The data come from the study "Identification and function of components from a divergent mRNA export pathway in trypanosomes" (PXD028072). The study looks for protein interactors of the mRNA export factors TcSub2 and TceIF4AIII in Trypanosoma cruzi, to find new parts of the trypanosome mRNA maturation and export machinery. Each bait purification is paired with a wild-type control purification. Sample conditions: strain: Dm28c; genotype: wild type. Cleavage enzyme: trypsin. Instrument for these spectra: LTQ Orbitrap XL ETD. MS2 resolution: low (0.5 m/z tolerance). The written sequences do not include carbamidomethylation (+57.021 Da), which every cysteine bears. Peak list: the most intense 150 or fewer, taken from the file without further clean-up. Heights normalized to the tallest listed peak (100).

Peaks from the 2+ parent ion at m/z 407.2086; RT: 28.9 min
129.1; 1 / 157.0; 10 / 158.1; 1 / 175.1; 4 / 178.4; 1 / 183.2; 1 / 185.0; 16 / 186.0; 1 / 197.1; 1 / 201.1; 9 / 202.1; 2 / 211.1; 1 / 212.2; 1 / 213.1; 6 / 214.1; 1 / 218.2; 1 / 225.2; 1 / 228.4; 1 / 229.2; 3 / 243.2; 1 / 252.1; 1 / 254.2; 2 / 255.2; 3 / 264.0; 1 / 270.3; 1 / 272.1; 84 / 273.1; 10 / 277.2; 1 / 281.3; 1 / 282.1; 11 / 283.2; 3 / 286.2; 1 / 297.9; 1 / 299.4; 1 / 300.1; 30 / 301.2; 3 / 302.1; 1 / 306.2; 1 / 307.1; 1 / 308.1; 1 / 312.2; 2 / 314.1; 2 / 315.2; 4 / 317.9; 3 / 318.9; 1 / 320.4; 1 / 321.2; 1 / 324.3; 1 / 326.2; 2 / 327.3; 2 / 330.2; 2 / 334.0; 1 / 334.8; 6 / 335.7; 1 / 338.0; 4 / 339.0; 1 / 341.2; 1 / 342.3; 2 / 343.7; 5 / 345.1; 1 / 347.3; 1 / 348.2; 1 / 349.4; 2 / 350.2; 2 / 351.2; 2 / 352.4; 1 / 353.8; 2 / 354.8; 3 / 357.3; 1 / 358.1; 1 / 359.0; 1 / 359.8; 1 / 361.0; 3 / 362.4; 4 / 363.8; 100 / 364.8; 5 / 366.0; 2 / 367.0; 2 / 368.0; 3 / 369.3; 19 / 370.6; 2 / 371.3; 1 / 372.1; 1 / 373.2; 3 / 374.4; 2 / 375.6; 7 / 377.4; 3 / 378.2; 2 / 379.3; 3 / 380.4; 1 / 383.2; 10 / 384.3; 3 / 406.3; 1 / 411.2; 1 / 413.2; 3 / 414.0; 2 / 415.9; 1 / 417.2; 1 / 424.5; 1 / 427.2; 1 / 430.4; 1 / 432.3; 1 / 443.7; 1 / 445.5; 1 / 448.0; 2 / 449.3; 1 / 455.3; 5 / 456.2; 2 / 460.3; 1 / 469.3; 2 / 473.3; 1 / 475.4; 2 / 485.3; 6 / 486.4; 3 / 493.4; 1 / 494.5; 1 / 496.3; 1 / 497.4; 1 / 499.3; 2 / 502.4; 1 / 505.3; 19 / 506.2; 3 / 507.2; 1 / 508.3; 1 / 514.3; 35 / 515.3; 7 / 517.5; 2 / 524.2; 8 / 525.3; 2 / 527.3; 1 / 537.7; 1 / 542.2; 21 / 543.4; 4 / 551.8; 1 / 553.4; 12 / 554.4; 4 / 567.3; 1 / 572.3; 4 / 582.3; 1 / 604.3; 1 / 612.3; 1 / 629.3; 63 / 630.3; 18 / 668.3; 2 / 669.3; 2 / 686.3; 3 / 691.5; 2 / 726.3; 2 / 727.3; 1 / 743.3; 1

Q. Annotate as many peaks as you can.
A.
y1 +R: 175.1
y4 +IEP: 514.3
y5 +D: 629.3
y5^2: 315.2
y6^2 +P: 363.8
b2 +SP: 185.0
b3 +D: 300.1
b4 +I: 413.2
b5 +E: 542.2
y2-NH3: 255.2
y3-H2O: 383.2
b3-H2O: 282.1
b5-H2O: 524.2
a2: 157.0
y2 or a3: 272.1
y3-H2O 13C: 384.3
y4 13C: 515.3
b5-H2O 13C: 525.3
b5 13C: 543.4
y5 13C: 630.3

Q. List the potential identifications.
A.
1. SPDIEPR (prob. 0.99)